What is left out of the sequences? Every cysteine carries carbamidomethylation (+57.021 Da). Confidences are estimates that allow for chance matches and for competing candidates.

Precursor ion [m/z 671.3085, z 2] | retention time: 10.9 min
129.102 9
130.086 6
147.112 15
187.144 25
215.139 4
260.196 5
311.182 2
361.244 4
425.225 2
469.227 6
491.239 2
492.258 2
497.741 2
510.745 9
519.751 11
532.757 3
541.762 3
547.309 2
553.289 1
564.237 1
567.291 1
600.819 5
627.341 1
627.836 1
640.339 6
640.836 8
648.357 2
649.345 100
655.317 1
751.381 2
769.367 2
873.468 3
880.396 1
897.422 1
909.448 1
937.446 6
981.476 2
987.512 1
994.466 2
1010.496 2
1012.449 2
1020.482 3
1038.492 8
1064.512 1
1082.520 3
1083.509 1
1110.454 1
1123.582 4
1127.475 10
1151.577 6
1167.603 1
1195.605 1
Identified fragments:
147.112 → y1
492.258 → y4
655.317 → y5
769.367 → y6
897.422 → y7
1012.449 → y8
1127.475 → y9
564.237 → y9^2
215.139 → b2
129.102 → y1-H2O
130.086 → y1-NH3
880.396 → y7-NH3
1110.454 → y9-NH3
187.144 → a2
Possible peptides:
#1 TIDDQNYCGKK	confident
Explained intensity: 27%
Bonds covered: 7 of 10
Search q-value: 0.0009
Order not shown by the fragments: T1-I2, C8-K10

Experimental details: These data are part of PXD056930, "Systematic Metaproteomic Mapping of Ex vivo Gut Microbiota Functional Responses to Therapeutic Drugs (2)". Sample details: organism: human gut metagenome; material: feces (ex vivo cultured gut microbiota). Digestion enzyme: trypsin. Fragmentation: HCD; instrument: Orbitrap Exploris 480.